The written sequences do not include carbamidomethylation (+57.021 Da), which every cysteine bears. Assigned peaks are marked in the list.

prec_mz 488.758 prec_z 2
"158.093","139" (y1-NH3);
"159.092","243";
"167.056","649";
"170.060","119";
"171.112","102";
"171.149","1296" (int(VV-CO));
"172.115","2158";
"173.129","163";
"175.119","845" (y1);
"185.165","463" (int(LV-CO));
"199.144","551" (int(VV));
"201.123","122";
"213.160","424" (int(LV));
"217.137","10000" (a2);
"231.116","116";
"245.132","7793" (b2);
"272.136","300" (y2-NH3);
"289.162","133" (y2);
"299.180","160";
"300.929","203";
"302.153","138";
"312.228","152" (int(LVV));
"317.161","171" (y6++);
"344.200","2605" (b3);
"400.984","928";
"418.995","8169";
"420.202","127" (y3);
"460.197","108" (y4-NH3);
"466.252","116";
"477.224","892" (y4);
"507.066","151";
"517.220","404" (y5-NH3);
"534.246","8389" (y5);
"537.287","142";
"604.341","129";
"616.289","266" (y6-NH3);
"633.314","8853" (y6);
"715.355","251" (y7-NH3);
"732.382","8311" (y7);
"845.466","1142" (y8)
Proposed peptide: MLVVGGMNR
How sure: 99%
Runners-up: n/a
Mods: none; Theoretical neutral mass: 975.4994 Da; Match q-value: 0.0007; Observed mass: 975.501 Da

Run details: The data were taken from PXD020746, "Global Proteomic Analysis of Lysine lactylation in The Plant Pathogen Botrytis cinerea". Mycelia grown in YEPD, lysed in urea buffer, TCA/acetone precipitated, trypsin digested, high-pH reverse-phase fractionated, anti-lactyllysine immunoaffinity enriched; nanoLC C18 reversed-phase, Q Exactive Orbitrap data-dependent MS/MS. Sample conditions: organism: Botrytis cinerea; strain: B05.10; material: mycelium; genotype: wild type; medium: YEPD; extract: anti-lactyllysine enriched tryptic peptides. Protein digestion was performed with trypsin. Instrument: Q Exactive HF (fragmentation by HCD).